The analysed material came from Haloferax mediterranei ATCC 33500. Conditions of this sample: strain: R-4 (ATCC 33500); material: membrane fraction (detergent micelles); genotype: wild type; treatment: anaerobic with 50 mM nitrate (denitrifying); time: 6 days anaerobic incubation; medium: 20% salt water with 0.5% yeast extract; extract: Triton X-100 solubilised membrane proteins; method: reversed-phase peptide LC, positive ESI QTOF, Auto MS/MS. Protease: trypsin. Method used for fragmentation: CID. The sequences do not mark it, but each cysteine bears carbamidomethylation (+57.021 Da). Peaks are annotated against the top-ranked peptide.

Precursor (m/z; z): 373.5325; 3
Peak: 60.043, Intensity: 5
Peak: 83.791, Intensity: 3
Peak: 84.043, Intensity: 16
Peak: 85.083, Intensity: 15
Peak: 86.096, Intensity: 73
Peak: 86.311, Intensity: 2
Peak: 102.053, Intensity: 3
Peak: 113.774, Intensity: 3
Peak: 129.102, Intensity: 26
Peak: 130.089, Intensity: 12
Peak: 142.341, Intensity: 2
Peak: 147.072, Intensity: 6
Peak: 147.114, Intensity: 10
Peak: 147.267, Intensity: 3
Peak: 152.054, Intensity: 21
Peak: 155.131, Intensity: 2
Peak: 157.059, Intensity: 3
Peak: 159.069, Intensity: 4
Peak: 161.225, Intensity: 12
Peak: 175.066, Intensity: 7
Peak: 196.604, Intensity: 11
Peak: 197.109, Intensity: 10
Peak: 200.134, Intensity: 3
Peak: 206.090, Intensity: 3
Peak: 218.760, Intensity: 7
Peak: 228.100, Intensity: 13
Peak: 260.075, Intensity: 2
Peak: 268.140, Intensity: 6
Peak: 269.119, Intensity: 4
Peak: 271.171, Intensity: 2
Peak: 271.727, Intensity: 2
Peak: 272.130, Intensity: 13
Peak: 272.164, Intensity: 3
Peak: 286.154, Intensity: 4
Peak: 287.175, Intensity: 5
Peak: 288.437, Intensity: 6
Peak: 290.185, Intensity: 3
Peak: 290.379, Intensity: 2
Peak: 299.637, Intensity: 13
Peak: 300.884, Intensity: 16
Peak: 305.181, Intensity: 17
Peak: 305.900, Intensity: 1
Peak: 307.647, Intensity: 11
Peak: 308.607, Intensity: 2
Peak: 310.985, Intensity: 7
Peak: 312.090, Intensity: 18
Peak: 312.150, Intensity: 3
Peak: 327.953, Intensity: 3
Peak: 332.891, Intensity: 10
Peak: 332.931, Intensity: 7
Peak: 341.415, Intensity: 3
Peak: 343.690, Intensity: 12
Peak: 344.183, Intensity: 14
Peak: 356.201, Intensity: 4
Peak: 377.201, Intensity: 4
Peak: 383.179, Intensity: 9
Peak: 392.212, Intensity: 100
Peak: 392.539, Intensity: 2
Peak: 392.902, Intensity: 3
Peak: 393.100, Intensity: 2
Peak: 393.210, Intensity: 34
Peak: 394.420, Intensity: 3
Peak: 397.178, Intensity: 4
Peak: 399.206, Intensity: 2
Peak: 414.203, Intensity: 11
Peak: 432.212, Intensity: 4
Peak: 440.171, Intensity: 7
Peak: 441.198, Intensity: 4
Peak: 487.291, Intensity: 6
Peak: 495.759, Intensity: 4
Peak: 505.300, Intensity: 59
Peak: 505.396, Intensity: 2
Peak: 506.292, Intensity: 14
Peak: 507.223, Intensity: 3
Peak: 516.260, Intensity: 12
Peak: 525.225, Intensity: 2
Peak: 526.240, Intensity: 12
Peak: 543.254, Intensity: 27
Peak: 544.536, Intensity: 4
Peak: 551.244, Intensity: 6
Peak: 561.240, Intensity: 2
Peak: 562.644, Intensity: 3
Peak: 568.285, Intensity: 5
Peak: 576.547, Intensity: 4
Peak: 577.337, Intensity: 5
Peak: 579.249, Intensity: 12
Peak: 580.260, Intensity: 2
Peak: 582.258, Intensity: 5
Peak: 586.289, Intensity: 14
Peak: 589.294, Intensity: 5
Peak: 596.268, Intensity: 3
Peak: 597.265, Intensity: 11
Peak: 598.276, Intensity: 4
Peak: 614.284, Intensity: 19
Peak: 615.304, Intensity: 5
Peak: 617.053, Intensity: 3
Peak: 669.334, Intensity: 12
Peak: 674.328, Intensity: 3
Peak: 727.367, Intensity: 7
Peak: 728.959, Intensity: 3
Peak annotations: 147.114 y1 +K, 305.181 y3 +SA, 392.212 y4 +S, 505.300 y5 +L, 286.154 b2 +ER, 543.254 b4 +EQ, 272.130 b4++, 614.284 b5 +A, 307.647 b5++, 727.367 b6 +L, 129.102 y1-H2O, 287.175 y3-H2O, 487.291 y5-H2O, 343.690 y7-H2O++, 344.183 y7-NH3++, 268.140 b2-H2O, 397.178 b3-H2O, 596.268 b5-H2O, 597.265 b5-NH3, 60.043 imm. S, 84.043 imm. E-H2O, 86.096 imm. L/I
Proposed sequence: EREQALSSAK (99%)
Modified residues: none; Theoretical neutral mass: 1117.5728 Da; Mass error: +2.6 ppm; Explained intensity: 48%; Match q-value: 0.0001; Source protein: A-type ATP synthase subunit E (atpE, I3R1C8); Location: 58-67; Organism: Haloferax mediterranei; Precursor neutral mass: 1117.576 Da